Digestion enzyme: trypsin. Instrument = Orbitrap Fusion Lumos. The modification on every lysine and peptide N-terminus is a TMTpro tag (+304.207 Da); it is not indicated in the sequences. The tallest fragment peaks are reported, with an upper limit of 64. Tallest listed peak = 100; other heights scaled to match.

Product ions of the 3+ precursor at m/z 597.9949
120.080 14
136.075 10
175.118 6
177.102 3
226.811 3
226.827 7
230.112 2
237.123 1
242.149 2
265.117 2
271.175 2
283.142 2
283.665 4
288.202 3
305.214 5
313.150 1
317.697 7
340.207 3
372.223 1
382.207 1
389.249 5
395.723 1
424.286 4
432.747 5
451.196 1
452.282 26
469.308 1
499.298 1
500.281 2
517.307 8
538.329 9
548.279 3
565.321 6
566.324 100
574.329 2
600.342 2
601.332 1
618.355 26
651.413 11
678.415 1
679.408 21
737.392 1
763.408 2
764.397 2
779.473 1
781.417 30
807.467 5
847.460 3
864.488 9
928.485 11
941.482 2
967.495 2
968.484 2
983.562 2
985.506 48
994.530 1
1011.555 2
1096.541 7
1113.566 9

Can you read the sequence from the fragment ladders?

Precursor (3+) at m/z 597.9949: neutral mass 1790.963 Da.

The y ladder begins at 19.018 (water plus a proton) and is read from the C-terminus:
y1 175.118: +156.100 = R
y2 288.202: +113.084 = L/I
y3 389.249: +101.047 = T
y4 517.307: +128.058 = Q
y5 618.355: +101.048 = T
y6 781.417: +163.062 = Y
y7 928.485: +147.068 = F
y8 985.506: +57.021 = G
y9 1113.566: +128.060 = Q
Intact peptide (MH+) less the final y ion: 678.40 = a gap, left open

b series read N-terminus first; origin at a proton (1.007):
b1 452.282: +451.275 = F with the terminal +304.21
b2 566.324: +114.042 = N
b3 679.408: +113.084 = L/I
b4 807.467: +128.059 = Q
b5 864.488: +57.021 = G
b6 1011.555: +147.067 = F

With a calculated mass of 1790.964 Da, FNIQGFYTQTLR is the matched peptide. The masses do not tell L from I, so that choice is not read from the ladders.

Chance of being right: 99%
Fragment matches: 175.118 [y1], 288.202 [y2], 389.249 [y3], 517.307 [y4], 618.355 [y5], 781.417 [y6], 928.485 [y7], 985.506 [y8], 1113.566 [y9], 452.282 [b1], 566.324 [b2], 679.408 [b3], 807.467 [b4], 864.488 [b5], 1011.555 [b6], 271.175 [y2-NH3], 372.223 [y3-NH3], 499.298 [y4-H2O], 500.281 [y4-NH3], 600.342 [y5-H2O], 601.332 [y5-NH3], 763.408 [y6-H2O], 764.397 [y6-NH3], 382.207 [y6-H2O 2+], 967.495 [y8-H2O], 968.484 [y8-NH3], 1096.541 [y9-NH3], 548.279 [y9-H2O 2+], 847.460 [b5-NH3], 994.530 [b6-NH3], 424.286 [a1], 538.329 [a2], 651.413 [a3], 779.473 [a4], 983.562 [a6], 230.112 [internal TQ], 237.123 [internal YT-CO], 242.149 [internal IQ], 265.117 [internal YT], 120.080 [Imm-F], 136.075 [Imm-Y], 305.214 [tag ion]